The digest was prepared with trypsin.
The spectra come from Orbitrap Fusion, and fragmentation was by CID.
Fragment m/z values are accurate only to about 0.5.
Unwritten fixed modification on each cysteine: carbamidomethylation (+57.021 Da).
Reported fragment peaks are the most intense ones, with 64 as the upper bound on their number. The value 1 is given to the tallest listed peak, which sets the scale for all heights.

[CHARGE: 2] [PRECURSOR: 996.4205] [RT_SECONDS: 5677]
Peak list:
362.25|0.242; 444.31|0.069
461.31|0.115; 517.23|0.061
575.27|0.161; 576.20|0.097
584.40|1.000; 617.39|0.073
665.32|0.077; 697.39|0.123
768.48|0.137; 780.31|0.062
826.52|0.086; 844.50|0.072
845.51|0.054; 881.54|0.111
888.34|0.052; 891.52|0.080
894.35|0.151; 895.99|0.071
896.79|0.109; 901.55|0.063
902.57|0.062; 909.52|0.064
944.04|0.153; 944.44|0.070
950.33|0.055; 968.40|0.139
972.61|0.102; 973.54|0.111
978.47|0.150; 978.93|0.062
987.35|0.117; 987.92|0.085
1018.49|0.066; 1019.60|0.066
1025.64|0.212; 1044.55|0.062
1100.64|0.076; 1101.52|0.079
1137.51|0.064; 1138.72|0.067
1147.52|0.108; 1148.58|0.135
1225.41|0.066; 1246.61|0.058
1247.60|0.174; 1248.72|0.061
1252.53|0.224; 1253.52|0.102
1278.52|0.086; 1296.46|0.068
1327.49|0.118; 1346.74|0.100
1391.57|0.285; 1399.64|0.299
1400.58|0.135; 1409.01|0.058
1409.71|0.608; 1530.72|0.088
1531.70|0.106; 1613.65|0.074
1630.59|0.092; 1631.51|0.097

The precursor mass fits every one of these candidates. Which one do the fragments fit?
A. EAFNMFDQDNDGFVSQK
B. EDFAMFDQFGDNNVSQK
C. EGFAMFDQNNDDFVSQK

Candidate A, EAFNMFDQDNDGFVSQK. Matched b and y ions per candidate: 13 for A, 5 for B and 4 for C.

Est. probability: 0.99
Fragment annotation: 362.25 = y3 | 461.31 = y4 | 575.27 = b5-H2O | 665.32 = y6 | 780.31 = y7 | 894.35 = y8 | 987.35 = precursor-H2O^2+ | 1137.51 = y10 | 1252.53 = y11 | 1253.52 = y11 isotope | 1327.49 = b11 | 1399.64 = y12 | 1400.58 = y12 isotope | 1530.72 = y13 | 1531.70 = b13 | 1613.65 = b14-NH3 | 1630.59 = b14 | 1631.51 = b14 isotope